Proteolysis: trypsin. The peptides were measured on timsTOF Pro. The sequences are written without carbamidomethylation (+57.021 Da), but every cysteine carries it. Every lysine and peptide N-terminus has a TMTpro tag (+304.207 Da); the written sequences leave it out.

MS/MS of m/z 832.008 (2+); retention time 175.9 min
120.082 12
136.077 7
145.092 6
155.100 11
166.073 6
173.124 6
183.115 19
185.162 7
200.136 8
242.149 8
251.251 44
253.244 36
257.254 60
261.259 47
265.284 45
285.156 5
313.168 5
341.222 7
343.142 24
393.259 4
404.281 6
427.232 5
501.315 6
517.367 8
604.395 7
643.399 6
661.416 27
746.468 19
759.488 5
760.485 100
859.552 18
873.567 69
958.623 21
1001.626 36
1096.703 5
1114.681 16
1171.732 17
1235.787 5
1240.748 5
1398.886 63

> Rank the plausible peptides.
VISGVLQLGNIVF
ID confidence: 99%

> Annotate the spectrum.
imm F at 120.08, int. LQ at 242.15, int. LGN at 285.16, b1 at 404.28, b2 at 517.37, b3 at 604.40, b4 at 661.42, b5 at 760.49, b6 at 873.57, b7 at 1001.63, b8-H2O at 1096.70, b9 at 1171.73

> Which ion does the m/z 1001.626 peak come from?
That's b7 at m/z 1001.626, in other words the first 7 residues (VISGVLQ), charge 1+.

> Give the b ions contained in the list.
b1, b2, b3, b4, b5, b6, b7 and b9.

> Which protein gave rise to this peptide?
Myosin-9 (H671_2g5970, A0A061IEH1), residues 342 to 354 (other genes whose proteins hold it: 2).